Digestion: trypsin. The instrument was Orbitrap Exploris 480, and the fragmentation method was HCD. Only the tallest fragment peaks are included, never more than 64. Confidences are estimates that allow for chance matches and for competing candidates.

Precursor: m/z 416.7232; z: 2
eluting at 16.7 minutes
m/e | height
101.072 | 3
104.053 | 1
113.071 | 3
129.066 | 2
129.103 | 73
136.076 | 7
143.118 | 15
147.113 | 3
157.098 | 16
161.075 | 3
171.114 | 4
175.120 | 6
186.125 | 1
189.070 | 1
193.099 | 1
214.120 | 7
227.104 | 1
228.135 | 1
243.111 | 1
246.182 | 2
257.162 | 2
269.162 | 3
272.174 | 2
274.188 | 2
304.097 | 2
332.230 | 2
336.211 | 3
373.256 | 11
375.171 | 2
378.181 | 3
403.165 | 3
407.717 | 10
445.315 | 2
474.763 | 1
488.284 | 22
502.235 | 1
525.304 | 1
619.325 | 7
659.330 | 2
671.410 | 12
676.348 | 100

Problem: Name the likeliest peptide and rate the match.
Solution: GVGMDVVR
Estimated confidence: 99%
Alternatives: none

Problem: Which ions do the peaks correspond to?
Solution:
104.053	immonium M
129.103	a2
157.098	b2
161.075	internal GM-CO
175.120	y1
186.125	a3
189.070	internal GM
214.120	b3
257.162	y2-NH3
274.188	y2
304.097	internal GMD
373.256	y3
403.165	internal VGMD
407.717	precursor-H2O++
488.284	y4
619.325	y5
676.348	y6
Apparently also in the isolation window: GLGAGGYPEIGKK [z=3] - y1 147.113, b2 171.114, b3 228.135, y3 332.230, y4 445.315, y6 671.410